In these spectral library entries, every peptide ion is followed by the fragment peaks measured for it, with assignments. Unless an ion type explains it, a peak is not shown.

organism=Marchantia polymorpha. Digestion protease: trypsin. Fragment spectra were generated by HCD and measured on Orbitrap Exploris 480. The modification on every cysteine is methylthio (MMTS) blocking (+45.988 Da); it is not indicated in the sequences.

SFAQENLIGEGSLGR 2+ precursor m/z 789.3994
"120.081","6" (immonium F)
"175.119","7" (y1)
"200.103","14" (AQ internal)
"207.113","43" (a2)
"232.140","7" (y2)
"235.107","32" (b2)
"258.108","6" (QE internal)
"306.145","10" (b3)
"329.144","4" (AQE internal)
"372.151","4" (QEN internal)
"489.277","23" (y5)
"563.245","5" (b5)
"618.321","10" (y6)
"627.825","5" (y12-H2O^2)
"658.316","4" (y7-NH3)
"660.262","4" (b6-NH3)
"675.341","100" (y7)
"901.509","22" (y9)
"1015.552","42" (y10)
"1126.586","6" (y11-H2O)
"1144.595","40" (y11)
"1255.628","7" (y12-NH3)
"1272.653","13" (y12)
"1343.691","14" (y13)
Posterior probability: 99%

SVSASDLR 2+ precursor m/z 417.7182
"131.081","6" (SA-CO internal)
"158.092","2" (y1-NH3)
"159.076","5" (SA internal)
"159.113","100" (a2)
"175.119","11" (y1)
"187.107","18" (b2)
"256.129","2" (b3-H2O)
"271.176","3" (y2-NH3)
"274.139","2" (b3)
"288.203","45" (y2)
"315.664","1" (y6-H2O^2)
"361.135","3" (SASD internal)
"386.202","1" (y3-NH3)
"403.229","1" (y3)
"473.234","1" (y4-NH3)
"490.261","8" (y4)
"561.298","8" (y5)
"630.321","3" (y6-H2O)
"631.305","2" (y6-NH3)
"648.330","75" (y6)
Posterior probability: 99%

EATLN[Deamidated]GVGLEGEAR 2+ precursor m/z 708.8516
"173.092","16" (a2)
"175.119","12" (y1)
"183.076","11" (b2-H2O)
"187.144","17" (TL-CO internal)
"201.087","19" (b2)
"215.139","8" (TL internal)
"246.156","16" (y2)
"284.124","26" (b3-H2O)
"302.134","19" (b3)
"330.165","10" (TLN[Deamidated] internal)
"397.208","7" (b4-H2O)
"432.219","17" (y4)
"561.262","16" (y5)
"569.257","6" (b6-H2O)
"674.347","11" (y6)
"731.367","100" (y7)
"830.435","17" (y8)
"887.457","76" (y9)
"1002.483","77" (y10)
"1115.568","24" (y11)
"1216.613","13" (y12)
Posterior probability: 99%